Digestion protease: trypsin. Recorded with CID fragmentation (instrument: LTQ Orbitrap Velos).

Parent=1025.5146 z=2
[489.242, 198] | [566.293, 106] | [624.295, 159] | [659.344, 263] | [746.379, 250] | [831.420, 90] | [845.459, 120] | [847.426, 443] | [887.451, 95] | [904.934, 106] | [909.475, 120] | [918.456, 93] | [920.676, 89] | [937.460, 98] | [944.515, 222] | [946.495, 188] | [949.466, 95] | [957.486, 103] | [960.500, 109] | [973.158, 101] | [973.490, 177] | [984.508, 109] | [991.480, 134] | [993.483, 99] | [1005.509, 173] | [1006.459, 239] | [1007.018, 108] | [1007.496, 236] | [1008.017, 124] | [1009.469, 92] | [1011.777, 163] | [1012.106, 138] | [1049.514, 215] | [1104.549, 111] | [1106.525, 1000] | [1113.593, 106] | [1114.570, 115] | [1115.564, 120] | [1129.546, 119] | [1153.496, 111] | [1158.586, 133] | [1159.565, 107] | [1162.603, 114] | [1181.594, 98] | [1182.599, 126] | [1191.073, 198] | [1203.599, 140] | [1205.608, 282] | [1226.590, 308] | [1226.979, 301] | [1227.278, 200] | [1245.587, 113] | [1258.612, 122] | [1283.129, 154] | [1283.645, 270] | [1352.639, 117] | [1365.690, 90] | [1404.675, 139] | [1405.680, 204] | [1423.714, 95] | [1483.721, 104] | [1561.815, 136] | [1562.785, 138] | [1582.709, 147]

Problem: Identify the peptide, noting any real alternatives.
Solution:
  IQLIDDFVGCVTSGLGADAR, probability 99%

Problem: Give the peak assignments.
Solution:
  489.242 y5
  659.344 y7
  746.379 y8
  847.426 y9
  946.495 y10
  1049.514 y11
  1106.525 y12
  1205.608 y13
  1352.639 y14
  1582.709 y16
  904.934 y18 2+
  944.515 b8
  1104.549 b10
  1203.599 b11
  1561.815 b15
  984.508 b9-NH3